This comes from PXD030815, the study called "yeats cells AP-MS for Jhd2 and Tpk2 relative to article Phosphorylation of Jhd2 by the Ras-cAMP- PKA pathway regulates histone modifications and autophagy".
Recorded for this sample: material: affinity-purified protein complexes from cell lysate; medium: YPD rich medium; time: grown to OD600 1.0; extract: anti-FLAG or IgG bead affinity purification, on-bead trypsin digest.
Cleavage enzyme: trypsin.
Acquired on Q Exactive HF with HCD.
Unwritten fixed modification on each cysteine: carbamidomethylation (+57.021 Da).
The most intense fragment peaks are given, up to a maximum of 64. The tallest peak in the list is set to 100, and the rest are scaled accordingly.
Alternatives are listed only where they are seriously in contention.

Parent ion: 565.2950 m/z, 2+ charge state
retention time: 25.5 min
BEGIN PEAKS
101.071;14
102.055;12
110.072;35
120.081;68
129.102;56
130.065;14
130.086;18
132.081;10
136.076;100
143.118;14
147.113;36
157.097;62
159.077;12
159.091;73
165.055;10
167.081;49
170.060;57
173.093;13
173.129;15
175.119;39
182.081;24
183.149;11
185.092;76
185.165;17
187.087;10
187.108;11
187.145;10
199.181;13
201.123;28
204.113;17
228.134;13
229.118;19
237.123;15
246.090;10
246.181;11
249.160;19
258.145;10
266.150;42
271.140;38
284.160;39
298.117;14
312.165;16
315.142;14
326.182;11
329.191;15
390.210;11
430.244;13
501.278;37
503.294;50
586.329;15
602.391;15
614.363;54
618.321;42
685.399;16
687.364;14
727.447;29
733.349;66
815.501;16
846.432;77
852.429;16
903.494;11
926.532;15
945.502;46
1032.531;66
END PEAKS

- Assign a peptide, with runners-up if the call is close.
  PSVLDDLSQR - confident, 99%

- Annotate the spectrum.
  y7 = 846.432 | b2 = 185.092 | y6 = 733.349 | y9 = 1032.531 | a2 = 157.097 | y4 = 503.294 | b2-H2O = 167.081 | y8 = 945.502 | y5 = 618.321 | b3-H2O = 266.150 | b3 = 284.160 | y1 = 175.119 | imm. Q = 101.071 | y3 = 390.210

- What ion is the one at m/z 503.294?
  The annotation at m/z 503.294 is y4, which stands for the last 4 residues (LSQR), charge 1+.